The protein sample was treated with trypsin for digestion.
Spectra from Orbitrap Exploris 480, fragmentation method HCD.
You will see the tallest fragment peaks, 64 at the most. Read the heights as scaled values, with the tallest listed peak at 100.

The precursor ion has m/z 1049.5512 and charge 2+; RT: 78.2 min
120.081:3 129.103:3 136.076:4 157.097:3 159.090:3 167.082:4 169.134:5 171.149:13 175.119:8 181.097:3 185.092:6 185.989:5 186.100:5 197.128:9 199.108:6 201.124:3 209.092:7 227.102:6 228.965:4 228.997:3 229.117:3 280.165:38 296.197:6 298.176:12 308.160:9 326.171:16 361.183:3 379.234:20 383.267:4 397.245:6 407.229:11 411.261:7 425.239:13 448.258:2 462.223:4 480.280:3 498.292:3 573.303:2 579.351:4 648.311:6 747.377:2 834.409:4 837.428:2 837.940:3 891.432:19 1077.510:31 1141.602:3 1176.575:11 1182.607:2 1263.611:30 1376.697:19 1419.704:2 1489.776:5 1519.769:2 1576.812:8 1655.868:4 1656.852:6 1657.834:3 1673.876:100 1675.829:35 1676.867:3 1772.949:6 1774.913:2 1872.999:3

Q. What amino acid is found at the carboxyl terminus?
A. R, arginine.

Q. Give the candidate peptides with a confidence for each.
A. EPVVPSLLSVWGSVWTGER
Confidence: 99%

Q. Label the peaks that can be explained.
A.
157.10,int. PS-CO
159.09,imm. W
167.08,int. PS-H2O
169.13,int. PV-CO
175.12,y1
185.09,int. PS
197.13,int. PV
199.11,a2
201.12,int. SL
209.09,b2-H2O
227.10,b2
296.20,int. PVV
298.18,a3
308.16,b3-H2O
326.17,b3
361.18,y3
397.25,a4
407.23,b4-H2O
411.26,int. PSLL
425.24,b4
480.28,int. PVVPS
498.29,int. PSLLS
648.31,y5
747.38,y6
834.41,y7
837.43,y15²⁺
891.43,y8
1077.51,y9
1176.58,y10
1263.61,y11
1376.70,y12
1489.78,y13
1576.81,y14
1655.87,y15-H2O
1656.85,y15-NH3
1673.88,y15
1772.95,y16

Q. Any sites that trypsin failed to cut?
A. Count: 0.

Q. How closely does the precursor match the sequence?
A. The expected m/z is 1049.5520, making the error -0.8 ppm.

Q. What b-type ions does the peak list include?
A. b2, b3 and b4.